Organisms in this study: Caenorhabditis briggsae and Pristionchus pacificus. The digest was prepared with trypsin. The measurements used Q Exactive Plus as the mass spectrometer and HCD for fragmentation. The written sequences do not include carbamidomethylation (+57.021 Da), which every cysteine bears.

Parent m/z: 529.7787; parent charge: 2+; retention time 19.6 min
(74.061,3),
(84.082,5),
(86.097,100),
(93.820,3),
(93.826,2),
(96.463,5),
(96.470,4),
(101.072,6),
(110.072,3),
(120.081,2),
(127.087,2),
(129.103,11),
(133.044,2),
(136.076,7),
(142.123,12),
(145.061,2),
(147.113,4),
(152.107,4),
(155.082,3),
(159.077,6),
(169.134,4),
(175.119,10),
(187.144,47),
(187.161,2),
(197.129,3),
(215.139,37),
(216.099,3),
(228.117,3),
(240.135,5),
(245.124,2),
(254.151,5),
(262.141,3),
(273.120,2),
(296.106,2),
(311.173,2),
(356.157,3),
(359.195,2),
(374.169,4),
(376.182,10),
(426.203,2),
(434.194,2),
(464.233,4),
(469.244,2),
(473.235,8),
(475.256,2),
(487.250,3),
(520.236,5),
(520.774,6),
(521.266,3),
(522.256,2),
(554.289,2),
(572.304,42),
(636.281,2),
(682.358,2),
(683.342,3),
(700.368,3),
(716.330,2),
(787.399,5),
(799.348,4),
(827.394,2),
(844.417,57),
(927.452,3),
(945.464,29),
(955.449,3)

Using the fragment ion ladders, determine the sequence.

The precursor has m/z 529.7787 and charge 2+, which gives a neutral mass of 1057.543 Da.

y series, reading in from the C-terminus, initial value water plus a proton (19.018):
y1 147.113: +128.095 = K
y2 262.141: +115.028 = D
y3 376.182: +114.041 = N
y4 475.256: +99.074 = V
y5 572.304: +97.048 = P
y6 700.368: +128.064 = Q
y7 787.399: +87.031 = S
y8 844.417: +57.018 = G
y9 945.464: +101.047 = T
Going from the last y ion to the whole peptide (MH+): 113.09 = L/I

From a start of one proton (1.007), the b ions read from the N-terminal end:
b2 215.139: +214.132 = perhaps L/I + T (order unknown)
b4 359.195: +144.056 = perhaps G + S (order unknown)
b5 487.250: +128.055 = Q

matched_peptide = ITGSQPVNDK; calculated_mass = 1057.540 Da. These steps cannot tell L from I.

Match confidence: 99%
Ions assigned:
| m/z | ion |
|---|---|
| 147.113 | y1 |
| 262.141 | y2 |
| 376.182 | y3 |
| 475.256 | y4 |
| 572.304 | y5 |
| 700.368 | y6 |
| 787.399 | y7 |
| 844.417 | y8 |
| 945.464 | y9 |
| 473.235 | y9++ |
| 215.139 | b2 |
| 359.195 | b4 |
| 487.250 | b5 |
| 129.103 | y1-H2O |
| 554.289 | y5-H2O |
| 682.358 | y6-H2O |
| 683.342 | y6-NH3 |
| 827.394 | y8-NH3 |
| 927.452 | y9-H2O |
| 464.233 | y9-H2O++ |
| 197.129 | b2-H2O |
| 254.151 | b3-H2O |
| 469.244 | b5-H2O |
| 187.144 | a2 |
| 520.774 | precursor-H2O++ |
| 521.266 | precursor-NH3++ |
| 145.061 | int(GS) |
| 159.077 | int(TG) |
| 216.099 | int(SQ) |
| 273.120 | int(GSQ) |
| 311.173 | int(PVN) |
| 374.169 | int(TGSQ) |
| 74.061 | T immonium |
| 84.082 | K-NH3 immonium |
| 86.097 | L/I immonium |
| 101.072 | Q immonium |